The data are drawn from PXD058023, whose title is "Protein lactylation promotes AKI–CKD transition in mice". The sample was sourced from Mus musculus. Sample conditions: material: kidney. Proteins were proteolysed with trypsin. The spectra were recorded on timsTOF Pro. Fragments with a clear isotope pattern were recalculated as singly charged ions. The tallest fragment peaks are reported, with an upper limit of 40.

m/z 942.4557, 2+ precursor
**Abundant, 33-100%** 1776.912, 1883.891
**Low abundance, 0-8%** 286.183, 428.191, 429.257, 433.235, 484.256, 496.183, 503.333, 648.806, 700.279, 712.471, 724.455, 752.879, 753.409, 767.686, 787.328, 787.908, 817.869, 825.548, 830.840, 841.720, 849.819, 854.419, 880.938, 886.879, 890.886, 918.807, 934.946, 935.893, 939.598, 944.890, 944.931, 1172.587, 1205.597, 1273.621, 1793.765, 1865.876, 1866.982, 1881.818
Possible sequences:
- ENAELMQKLSSYEQK[hydroxyisobutyryl] - 0.40
Explained peaks: 817.869 b14-NH3++